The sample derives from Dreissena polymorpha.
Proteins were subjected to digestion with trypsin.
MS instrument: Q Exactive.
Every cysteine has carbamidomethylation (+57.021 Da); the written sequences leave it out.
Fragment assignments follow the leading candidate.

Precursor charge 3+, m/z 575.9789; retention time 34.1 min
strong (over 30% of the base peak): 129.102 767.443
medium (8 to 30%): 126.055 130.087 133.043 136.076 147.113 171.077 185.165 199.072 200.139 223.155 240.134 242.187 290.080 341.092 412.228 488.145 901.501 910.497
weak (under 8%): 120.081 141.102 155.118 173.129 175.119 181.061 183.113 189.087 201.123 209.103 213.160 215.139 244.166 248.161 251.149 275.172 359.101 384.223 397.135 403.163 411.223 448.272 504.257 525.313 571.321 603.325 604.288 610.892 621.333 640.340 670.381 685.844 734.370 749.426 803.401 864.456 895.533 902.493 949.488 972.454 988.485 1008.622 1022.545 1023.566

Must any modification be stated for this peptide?
Modifications to report: none.

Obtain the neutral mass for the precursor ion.
Take the m/z, subtract 1.00728, multiply what remains by 3, and you get 1724.915 Da.

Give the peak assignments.
  147.11 y1 +K
  571.32 y5
  670.38 y6 +V
  767.44 y7 +P
  384.22 y7 2+
  895.53 y8 +K
  448.27 y8 2+
  1008.62 y9 +L
  610.89 y11 2+ +IV
  129.10 y1-H2O
  130.09 y1-NH3
  749.43 y7-H2O
  199.07 b2-H2O
  359.10 b3-H2O
  488.15 b4-H2O
  189.09 a2
  403.16 internal CEI
  621.33 internal PVSHTV
  133.04 imm(C(cam))

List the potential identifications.
ESCEIVLKPVSHTVK (confidence 99%)

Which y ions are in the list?
y1, y5, y6, y7, y8, y9 and y11.

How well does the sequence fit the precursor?
The error is +1.0 ppm, given a calculated m/z of 575.9783.